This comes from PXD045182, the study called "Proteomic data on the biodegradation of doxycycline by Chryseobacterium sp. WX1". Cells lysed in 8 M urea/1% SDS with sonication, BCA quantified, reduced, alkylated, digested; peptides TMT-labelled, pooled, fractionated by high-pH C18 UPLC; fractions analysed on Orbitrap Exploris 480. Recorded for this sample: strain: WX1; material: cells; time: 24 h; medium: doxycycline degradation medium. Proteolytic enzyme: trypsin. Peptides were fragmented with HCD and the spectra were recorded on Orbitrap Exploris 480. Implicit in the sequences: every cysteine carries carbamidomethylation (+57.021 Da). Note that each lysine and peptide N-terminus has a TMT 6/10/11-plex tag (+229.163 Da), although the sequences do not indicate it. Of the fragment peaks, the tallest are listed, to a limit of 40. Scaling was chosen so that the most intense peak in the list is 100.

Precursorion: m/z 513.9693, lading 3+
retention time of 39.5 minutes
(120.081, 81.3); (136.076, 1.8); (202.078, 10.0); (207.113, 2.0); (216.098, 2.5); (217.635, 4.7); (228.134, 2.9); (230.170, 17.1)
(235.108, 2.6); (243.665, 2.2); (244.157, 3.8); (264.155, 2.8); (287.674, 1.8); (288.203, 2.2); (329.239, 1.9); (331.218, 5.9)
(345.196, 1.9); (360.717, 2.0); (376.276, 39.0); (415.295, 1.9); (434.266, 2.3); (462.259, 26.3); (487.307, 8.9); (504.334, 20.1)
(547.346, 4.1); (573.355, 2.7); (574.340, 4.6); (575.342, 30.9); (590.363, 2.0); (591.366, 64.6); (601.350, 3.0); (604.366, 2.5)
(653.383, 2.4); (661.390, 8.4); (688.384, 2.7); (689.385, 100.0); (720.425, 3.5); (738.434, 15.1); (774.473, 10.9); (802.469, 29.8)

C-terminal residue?
Residue: lysine (K).

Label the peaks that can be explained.
376.276: y1; 504.334: y2; 591.366: y3; 738.434: y4; 331.218: b1; 462.259: b2; 575.342: b3; 689.385: b4; 802.469: b5; 487.307: y2-NH3; 244.157: y2-NH3^2+; 573.355: y3-H2O; 574.340: y3-NH3; 287.674: y3-NH3^2+; 720.425: y4-H2O; 360.717: y4-H2O^2+; 434.266: a2; 547.346: a3; 661.390: a4; 774.473: a5; 207.113: int FS-CO; 216.098: int SQ; 228.134: int LN; 235.108: int FS; 120.081: Imm-F; 230.170: intact tag

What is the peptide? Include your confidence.
TMLNLFSQK (prob. 0.99)

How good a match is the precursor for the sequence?
The mass error is -2.3 ppm, as the calculated m/z is 513.9705.

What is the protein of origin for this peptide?
dTDP-4-dehydrorhamnose reductase (AOB46_09025, A0A0N0ZX03, Chryseobacterium indologenes), residues 165 to 173; it is shared, with other genes numbering 3.

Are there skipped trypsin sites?
Zero.

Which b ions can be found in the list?
b1, b2, b3, b4 and b5.